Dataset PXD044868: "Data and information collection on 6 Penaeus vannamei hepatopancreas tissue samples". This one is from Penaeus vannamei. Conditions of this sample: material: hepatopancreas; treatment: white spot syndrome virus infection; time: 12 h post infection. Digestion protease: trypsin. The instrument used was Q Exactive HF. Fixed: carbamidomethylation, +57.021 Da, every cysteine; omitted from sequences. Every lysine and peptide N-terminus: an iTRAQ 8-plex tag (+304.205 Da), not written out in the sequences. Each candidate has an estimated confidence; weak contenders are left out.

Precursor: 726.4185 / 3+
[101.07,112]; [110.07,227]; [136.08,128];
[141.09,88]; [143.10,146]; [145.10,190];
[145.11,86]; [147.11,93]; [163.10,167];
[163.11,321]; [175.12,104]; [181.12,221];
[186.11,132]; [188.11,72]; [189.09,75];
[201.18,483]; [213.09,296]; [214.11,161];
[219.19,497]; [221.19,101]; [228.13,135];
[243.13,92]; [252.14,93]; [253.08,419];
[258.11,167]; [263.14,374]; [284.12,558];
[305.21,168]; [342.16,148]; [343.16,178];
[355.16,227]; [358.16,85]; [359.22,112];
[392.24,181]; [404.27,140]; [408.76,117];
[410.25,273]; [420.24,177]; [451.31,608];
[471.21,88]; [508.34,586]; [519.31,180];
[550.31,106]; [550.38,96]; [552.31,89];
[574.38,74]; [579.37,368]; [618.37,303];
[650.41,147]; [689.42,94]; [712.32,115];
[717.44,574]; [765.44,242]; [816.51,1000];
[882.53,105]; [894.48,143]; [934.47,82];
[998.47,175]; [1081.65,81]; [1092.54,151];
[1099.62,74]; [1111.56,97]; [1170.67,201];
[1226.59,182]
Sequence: DVVVVPDAALEDAAGK - almost certain, 99%
Modified residues: only the fixed ones
Elemental formula: C82[13C]14H161N23[15N]2O31
Share of listed intensity explained: 44%
Cleavages seen: 13 of 15
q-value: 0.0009
Measured neutral mass: 2176.234 Da
Residues the ladder does not order: P6-A8
Peaks accounted for: y1 = 451.31, y2 = 508.34, y3 = 579.37, y4 = 650.41, y5 = 765.44, y6 = 894.48, b1 = 420.24, b2 = 519.31, b3 = 618.37, b4 = 717.44, b5 = 816.51, b8 = 1099.62, b9 = 1170.67, a1 = 392.24, int DAA = 258.11, int PDA = 284.12, int PDAA = 355.16, int LED = 358.16